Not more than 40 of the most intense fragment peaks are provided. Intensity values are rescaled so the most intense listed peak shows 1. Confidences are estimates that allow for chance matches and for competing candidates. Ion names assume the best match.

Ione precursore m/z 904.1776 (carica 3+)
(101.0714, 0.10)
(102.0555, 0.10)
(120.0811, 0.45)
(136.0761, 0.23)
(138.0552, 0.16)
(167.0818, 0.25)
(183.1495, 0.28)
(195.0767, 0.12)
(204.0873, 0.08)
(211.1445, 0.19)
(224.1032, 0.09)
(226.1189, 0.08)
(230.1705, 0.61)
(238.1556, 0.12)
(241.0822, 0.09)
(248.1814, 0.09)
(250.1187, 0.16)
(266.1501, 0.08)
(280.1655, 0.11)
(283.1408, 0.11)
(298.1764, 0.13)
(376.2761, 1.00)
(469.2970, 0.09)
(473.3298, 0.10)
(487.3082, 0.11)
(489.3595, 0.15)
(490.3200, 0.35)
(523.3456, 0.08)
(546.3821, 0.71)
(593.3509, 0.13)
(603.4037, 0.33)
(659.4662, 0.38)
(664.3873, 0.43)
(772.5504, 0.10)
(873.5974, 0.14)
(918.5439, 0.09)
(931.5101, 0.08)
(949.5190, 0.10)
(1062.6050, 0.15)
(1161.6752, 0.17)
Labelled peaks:
ion	m/z
y1	376.2761
y3	546.3821
tag ion	230.1705
b4	664.3873
y4	659.4662
imm Y	136.0761
b9	1161.6752
y2	489.3595
b8	1062.6050
y6	873.5974
b3	593.3509
int PGQ	283.1408
y5	772.5504
imm Q	101.0714
b7	949.5190
b7-H2O	931.5101
Interpretation: [+229.1629]-YTVAPTSLVVS[+79.9663]PGQQTLLGLK[+229.1629] - 98%
Monoisotopic mass: 2709.5124 Da; Explained intensity: 55%; Bonds covered: 11 of 20; Neutral mass: 2709.511 Da

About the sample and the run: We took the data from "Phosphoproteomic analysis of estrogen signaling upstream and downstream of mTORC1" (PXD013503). The sample under study is from Homo sapiens. Recorded for this sample: strain: MCF-7; material: cells; mixed conditions: estrogen; estrogen plus rapamycin. Instrument used: Q Exactive.